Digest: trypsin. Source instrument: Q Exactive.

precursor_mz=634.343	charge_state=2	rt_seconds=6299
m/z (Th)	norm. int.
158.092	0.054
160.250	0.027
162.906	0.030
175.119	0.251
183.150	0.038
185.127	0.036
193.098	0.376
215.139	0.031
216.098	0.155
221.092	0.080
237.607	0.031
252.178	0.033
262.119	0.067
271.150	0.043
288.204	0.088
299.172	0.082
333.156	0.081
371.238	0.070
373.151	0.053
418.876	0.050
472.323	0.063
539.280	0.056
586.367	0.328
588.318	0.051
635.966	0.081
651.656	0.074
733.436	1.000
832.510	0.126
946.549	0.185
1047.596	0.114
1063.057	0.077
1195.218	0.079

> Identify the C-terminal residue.
Arginine, written R.

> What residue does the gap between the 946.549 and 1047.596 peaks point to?
The gap comes to 101.047. The residue that fits is threonine (T), residue mass 101.048.

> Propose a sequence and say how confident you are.
GYTNVFNALIR
Posterior probability: 99%

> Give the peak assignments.
158.092 y1-17
175.119 y1
185.127 int AL
193.098 a2
216.098 int TN
221.092 b2
262.119 int FN
288.204 y2
299.172 int NAL
333.156 int FNA
472.323 y4
586.367 y5
733.436 y6
832.510 y7
946.549 y8
1047.596 y9

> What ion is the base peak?
The m/z 733.436 peak is y6, meaning the last 6 residues (FNALIR), charge 1+.

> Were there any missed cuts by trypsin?
None.